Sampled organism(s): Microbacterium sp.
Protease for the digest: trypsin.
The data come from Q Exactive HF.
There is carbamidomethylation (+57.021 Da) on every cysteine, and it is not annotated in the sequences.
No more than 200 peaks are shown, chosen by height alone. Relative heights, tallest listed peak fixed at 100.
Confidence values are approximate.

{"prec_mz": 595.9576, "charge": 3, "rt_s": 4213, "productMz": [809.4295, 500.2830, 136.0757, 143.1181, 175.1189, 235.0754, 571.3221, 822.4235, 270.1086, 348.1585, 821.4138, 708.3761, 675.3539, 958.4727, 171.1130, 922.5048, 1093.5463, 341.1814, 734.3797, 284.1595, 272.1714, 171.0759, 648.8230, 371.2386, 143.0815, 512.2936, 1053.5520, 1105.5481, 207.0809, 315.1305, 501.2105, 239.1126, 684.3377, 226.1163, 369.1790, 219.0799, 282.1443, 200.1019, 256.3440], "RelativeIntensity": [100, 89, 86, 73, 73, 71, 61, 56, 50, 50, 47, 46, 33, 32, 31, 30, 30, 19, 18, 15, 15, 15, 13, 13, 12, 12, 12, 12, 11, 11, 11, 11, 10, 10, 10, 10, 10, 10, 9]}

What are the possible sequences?
M(+15.99)SLAAGADMITHAPLDR, probability 99%

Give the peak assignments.
- y7, 809.4295
- y4, 500.2830
- y1, 175.1189
- b2, 235.0754
- y5, 571.3221
- b3, 348.1585
- y6, 708.3761
- y8, 922.5048
- b3-CH4SO, 284.1595
- b2-CH4SO, 171.0759
- y12²⁺, 648.8230
- int AA, 143.0815
- y9, 1053.5520
- a2, 207.0809
- int AGAD, 315.1305
- int TH, 239.1126
- y13²⁺, 684.3377
- int AAG, 200.1019
Probably co-isolated: AVYSMEFHSYAEVPR [z=3] - b2 171.1130, y2 272.1714, y3 371.2386, y6 734.3797, y7 821.4138, y8 958.4727, y9 1105.5481